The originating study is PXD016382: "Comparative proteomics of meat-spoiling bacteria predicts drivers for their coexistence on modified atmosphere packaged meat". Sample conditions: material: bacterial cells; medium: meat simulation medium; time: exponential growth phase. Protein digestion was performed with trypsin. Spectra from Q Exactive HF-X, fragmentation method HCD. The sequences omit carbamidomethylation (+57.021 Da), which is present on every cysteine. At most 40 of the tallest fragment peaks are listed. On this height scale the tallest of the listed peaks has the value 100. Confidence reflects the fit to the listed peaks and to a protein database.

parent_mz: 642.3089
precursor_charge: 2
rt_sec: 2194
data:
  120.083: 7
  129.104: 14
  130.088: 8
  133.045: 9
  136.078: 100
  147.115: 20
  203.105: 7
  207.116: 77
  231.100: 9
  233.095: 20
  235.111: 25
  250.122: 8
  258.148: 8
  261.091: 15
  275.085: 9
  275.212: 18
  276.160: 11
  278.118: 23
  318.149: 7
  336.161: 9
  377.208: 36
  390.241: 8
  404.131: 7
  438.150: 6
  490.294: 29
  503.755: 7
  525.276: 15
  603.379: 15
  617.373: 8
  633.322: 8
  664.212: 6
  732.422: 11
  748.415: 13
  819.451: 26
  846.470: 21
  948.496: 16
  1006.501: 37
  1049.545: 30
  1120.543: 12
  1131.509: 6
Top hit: YNCNEILTEK [confident]
Theoretical neutral mass: 1282.5864 Da
Precursor mass error: +13.2 ppm
Bond coverage: 9 of 9
Protein: Resolvase (CKN69_13180, A0A2R8A2P8)
Position in protein: 27-36
Order not fixed by the main ion series: none
Ions assigned: 129.104 [y1-H2O]; 130.088 [y1-NH3]; 133.045 [imm. C(cam)]; 136.078 [imm. Y]; 147.115 [y1]; 203.105 [internal TE-CO]; 231.100 [internal TE]; 250.122 [a2]; 258.148 [y2-H2O]; 261.091 [b2-NH3]; 275.085 [internal NC]; 276.160 [y2]; 278.118 [b2]; 377.208 [y3]; 404.131 [internal CNE]; 438.150 [b3]; 490.294 [y4]; 503.755 [y8^2]; 603.379 [y5]; 664.212 [b5-NH3]; 732.422 [y6]; 846.470 [y7]; 1006.501 [y8]; 1120.543 [y9]
Likely interfering peptide: SFTEAMNIDKK (2+), giving 235.111 [b2]; 275.212 [y2]; 336.161 [b3]; 390.241 [y3]; 617.373 [y5]; 748.415 [y6]; 819.451 [y7]; 948.496 [y8]; 1049.545 [y9]